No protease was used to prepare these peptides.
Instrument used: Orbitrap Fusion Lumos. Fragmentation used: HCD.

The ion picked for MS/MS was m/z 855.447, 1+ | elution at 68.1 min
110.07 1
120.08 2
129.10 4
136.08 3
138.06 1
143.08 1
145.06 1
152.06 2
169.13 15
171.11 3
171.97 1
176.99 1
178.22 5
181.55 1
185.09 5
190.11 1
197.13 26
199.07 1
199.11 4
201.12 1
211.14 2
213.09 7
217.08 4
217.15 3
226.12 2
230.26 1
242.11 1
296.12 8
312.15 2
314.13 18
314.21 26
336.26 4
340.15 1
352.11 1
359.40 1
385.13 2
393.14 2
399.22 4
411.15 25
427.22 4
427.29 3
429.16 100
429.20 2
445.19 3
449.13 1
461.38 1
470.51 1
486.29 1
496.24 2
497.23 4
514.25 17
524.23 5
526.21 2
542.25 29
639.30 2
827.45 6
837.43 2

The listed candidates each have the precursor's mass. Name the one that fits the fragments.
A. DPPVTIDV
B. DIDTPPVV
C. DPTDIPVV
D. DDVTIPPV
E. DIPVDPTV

The peptide is DPTDIPVV (C). b and y ions matched: 1 for A, 5 for B, 8 for C, 0 for D and 0 for E.

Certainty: 0.98
Peak annotations:
217.15: y2
314.21: y3
427.29: y4
213.09: b2
314.13: b3
429.16: b4
542.25: b5
639.30: b6
411.15: b4-18
524.23: b5-18
185.09: a2
514.25: a5
837.43: precursor-18
169.13: int. PV-28
171.11: int. PT-28
197.13: int. PV
199.07: int. TD-18
199.11: int. PT
211.14: int. IP
217.08: int. TD
427.22: int. PTDI